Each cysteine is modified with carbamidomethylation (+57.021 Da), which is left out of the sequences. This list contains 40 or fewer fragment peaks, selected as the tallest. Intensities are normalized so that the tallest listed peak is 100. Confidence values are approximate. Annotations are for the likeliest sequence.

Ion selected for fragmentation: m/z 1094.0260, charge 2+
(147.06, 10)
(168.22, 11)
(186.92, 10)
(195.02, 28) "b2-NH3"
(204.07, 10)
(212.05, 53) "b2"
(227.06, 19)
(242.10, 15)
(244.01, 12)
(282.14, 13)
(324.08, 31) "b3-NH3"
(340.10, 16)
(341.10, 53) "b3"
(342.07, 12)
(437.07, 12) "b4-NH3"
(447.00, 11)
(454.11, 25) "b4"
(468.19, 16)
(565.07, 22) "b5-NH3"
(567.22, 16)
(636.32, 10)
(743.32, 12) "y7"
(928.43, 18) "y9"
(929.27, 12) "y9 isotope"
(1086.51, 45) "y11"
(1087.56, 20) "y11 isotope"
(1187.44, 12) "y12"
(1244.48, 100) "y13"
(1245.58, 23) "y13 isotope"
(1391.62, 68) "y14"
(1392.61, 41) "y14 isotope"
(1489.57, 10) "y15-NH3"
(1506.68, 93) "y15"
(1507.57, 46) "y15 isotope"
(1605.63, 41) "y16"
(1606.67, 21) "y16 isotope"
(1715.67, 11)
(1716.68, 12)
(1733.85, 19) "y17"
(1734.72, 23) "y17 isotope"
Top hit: NPELQVDFGTGTGQGGN[-17.0265]IPFR
Probability: 0.65
Alternative assignments: other (0.35)

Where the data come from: Enzyme used for proteolysis: trypsin. Fragmented using HCD. MS2 resolution: low (0.5 m/z tolerance).